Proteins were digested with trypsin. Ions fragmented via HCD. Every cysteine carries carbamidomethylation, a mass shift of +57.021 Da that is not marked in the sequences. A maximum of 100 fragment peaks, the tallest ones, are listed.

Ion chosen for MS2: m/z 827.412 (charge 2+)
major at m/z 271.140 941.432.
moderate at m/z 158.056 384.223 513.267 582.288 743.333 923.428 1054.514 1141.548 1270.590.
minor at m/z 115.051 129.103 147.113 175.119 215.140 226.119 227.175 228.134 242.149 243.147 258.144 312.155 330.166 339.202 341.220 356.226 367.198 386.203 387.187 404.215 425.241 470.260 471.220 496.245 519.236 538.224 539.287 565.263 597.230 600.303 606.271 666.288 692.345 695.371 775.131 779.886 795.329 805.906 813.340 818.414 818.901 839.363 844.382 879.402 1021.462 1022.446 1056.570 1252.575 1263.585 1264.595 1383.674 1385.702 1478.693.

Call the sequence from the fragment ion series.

Precursor neutral mass is 1652.809 Da (m/z 827.412, charge state 2+).

Stepping through the y ions from the C-terminus, beginning from water plus a proton (19.018):
y1 147.113: +128.095 = K
y3 404.215: +257.102 = possibly A + W, or C(+57.02) + P, or E + Q
y4 519.236: +115.021 = D
y5 606.271: +87.035 = S
y6 743.333: +137.062 = H
y7 844.382: +101.049 = T
y8 941.432: +97.050 = P
y9 1054.514: +113.082 = L/I
y10 1141.548: +87.034 = S
y11 1270.590: +129.042 = E
y12 1383.674: +113.084 = L/I
The whole peptide (MH+) lies 270.14 above the last y ion, matching possibly N + R

b ladder, starting at 1.007 for a proton, read from the N-terminus:
b1 158.056: +157.049 = N with the terminal +43.01
b2 271.140: +113.084 = L/I
b3 384.223: +113.083 = L/I
b4 513.267: +129.044 = E
b5 600.303: +87.036 = S

Combined: (carb)-NLLESLPTHSD[gap 257.102]K. These steps give only the mass of each gap. L is written for L/I.

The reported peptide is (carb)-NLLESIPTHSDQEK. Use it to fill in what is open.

257.102: QE, 257.101 by calculation
Total: 1652.801 Da calculated, 1652.809 Da from the precursor.

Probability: 0.99
Assigned peaks: 941.432: y8, 271.140: b2, 384.223: b3, 1141.548: y10, 1270.590: y11, 158.056: b1, 582.288: b5-H2O, 923.428: y8-H2O, 513.267: b4, 1054.514: y9, 743.333: y6, 1383.674: y12, 606.271: y5, 367.198: b3-NH3, 312.155: int(LES-H2O), 1252.575: y11-H2O, 538.224: int(PTHSD), 600.303: b5, 356.226: a3, 386.203: y3-H2O, 844.382: y7, 695.371: b6-H2O, 243.147: a2, 818.901: prec-NH3++, 330.166: int(LES), 471.220: y8++, 692.345: y12++, 227.175: int(LL), 666.288: int(PTHSDQ), 404.215: y3, 519.236: y4, 129.103: y1-H2O, 496.245: b4-NH3, 258.144: y2-H2O, 387.187: y3-NH3, 147.113: y1